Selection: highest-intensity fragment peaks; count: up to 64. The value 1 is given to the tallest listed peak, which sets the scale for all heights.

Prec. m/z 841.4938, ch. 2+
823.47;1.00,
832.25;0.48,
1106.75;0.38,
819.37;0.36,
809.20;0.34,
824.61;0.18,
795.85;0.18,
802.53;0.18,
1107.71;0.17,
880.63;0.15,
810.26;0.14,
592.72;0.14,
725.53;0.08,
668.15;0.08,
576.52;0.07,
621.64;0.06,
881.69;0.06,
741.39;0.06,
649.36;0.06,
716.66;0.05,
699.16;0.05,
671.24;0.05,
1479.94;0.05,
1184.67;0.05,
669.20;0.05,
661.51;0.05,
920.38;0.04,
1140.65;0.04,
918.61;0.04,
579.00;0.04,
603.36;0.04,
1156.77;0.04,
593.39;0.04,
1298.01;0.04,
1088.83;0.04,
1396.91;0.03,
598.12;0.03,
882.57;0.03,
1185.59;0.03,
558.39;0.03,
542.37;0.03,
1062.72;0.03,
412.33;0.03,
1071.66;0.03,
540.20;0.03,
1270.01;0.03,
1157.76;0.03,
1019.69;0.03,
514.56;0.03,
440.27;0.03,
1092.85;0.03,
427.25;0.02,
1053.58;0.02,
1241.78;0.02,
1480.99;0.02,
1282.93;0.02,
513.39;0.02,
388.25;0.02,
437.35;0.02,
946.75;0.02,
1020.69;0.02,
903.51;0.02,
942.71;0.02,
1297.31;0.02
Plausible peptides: {"K[Label:13C(6)15N(2)]LC[Carbamidomethyl]R[Label:13C(6)15N(4)]PETPAIIVTR[Label:13C(6)15N(4)]": "99%"}
Modifications: a heavy SILAC label on K1, carbamidomethylation on C3, a heavy SILAC label on R4 and a heavy SILAC label on R14 | Molecular formula: C54[13C]18H128N12[15N]10O20S | Mass error: +1.6 ppm | Bonds covered: 6 of 13 | From protein: HPr kinase/phosphorylase (hprK, A6QF68) | Residues: 75-88 | Species: Staphylococcus aureus
Assigned peaks: 880.63 y(8), 1106.75 y(10), 576.52 b(4), 802.53 b(6), 903.51 b(7), 1071.66 b(9), 1184.67 b(10), 592.72 b(10)²⁺, 1396.91 b(12), 558.39 b(4)-H2O, 1053.58 b(9)-H2O, 1479.94 b(13)-H2O, 1156.77 a(10), 832.25 p-H2O²⁺, 881.69 y(8) M+1, 1107.71 y(10) M+1, 1185.59 b(10) M+1

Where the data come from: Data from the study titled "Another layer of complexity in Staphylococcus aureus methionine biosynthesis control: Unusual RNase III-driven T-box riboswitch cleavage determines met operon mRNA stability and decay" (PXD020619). organism=Staphylococcus aureus subsp. aureus str. Newman. Sample conditions: strain: Newman; material: cells; medium: chemically defined medium without methionine; treatment: methionine addition after methionine deprivation; dose: 10 mM methionine. Digestion protease: trypsin. Fragment tolerance: 0.5 m/z.